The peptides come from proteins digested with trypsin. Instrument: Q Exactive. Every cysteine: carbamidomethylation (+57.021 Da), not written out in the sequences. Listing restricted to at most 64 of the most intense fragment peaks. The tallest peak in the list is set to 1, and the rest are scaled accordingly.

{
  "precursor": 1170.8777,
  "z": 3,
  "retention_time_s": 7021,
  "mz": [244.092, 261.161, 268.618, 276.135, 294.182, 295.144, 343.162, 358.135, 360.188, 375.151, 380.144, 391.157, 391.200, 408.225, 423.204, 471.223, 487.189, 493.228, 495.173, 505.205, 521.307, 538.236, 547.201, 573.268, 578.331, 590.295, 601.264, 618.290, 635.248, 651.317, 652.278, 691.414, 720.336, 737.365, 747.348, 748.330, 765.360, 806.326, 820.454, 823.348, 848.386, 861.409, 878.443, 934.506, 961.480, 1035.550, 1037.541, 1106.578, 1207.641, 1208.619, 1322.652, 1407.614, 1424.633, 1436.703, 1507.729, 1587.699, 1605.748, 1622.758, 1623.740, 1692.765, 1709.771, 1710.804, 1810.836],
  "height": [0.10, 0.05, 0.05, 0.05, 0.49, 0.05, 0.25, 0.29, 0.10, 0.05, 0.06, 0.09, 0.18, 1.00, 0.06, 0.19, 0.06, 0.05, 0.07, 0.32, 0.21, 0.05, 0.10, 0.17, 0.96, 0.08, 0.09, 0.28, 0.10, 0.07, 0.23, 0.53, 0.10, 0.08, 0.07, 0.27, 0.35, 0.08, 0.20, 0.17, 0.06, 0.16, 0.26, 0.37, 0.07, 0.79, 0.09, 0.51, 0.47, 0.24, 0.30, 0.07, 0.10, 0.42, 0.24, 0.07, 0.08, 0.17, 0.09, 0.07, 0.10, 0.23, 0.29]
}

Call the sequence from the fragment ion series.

Charge 3+ and m/z 1170.8777 put the neutral mass of the precursor at 3509.611 Da.

y series, read from the C-terminus, beginning at water plus a proton (19.018):
y2 294.182: +275.164 = a gap that could be F + K
y3 408.225: +114.043 = N
y4 521.307: +113.082 = L/I
y5 578.331: +57.024 = G
y6 691.414: +113.083 = L/I
y7 820.454: +129.040 = E
y8 934.506: +114.052 = N
y9 1035.550: +101.044 = T
y10 1106.578: +71.028 = A
y11 1207.641: +101.063 = T
y12 1322.652: +115.011 = D
y13 1436.703: +114.051 = N
y14 1507.729: +71.026 = A
y15 1622.758: +115.029 = D
y16 1709.771: +87.013 = S
y17 1810.836: +101.065 = T
Step from the last y ion to MH+: 1699.78 = an unread stretch

b series, read from the N-terminus, starting from a proton (1.007):
b? 343.162: +342.155 = an unread stretch
b? 471.223: +128.061 = Q
b? 618.290: +147.067 = F
b? 765.360: +147.070 = F
b? 878.443: +113.083 = L/I
b? 1424.633: +546.190 = an unread stretch
b? 1587.699: +163.066 = Y

The complement of y 1810.836 lies 113.09 from b 1587.699: L/I

That gives {342.155}QFFL{546.190}YLTSDANDTATNELGLN{275.164}; these steps do not settle the rest. Mass does not tell L from I, so L stands for either.

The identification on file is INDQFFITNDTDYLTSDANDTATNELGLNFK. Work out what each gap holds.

342.155 = IND (calculated 342.154)
546.190 = TNDTD (calculated 546.192)
275.164 = FK (calculated 275.163)
The peptide's calculated mass is 3509.611 Da.

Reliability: almost certain, 99%
Matched peaks:
- y2+, 294.182
- y3+, 408.225
- y4+, 521.307
- y4++, 261.161
- y5+, 578.331
- y6+, 691.414
- y7+, 820.454
- y8+, 934.506
- y9+, 1035.550
- y10+, 1106.578
- y11+, 1207.641
- y12+, 1322.652
- y13+, 1436.703
- y14+, 1507.729
- y15+, 1622.758
- y16+, 1709.771
- y17+, 1810.836
- b3+, 343.162
- b4+, 471.223
- b5+, 618.290
- b6+, 765.360
- b7+, 878.443
- b12+, 1424.633
- b13+, 1587.699
- y3-NH3+, 391.200
- y15-NH3+, 1605.748
- y16-NH3+, 1692.765
- b5-NH3+, 601.264
- b6-H2O+, 747.348
- b6-NH3+, 748.330
- b7-NH3+, 861.409
- b8-H2O+, 961.480
- b12-NH3+, 1407.614
- a5+, 590.295
- a6+, 737.365
- internal-DQ, 244.092
- internal-QF, 276.135
- internal-FF, 295.144
- internal-NDQ, 358.135
- internal-TSDA, 375.151
- internal-TDY, 380.144
- internal-QFF, 423.204
- internal-TDYL, 493.228
- internal-DTDY, 495.173
- internal-NDQF, 505.205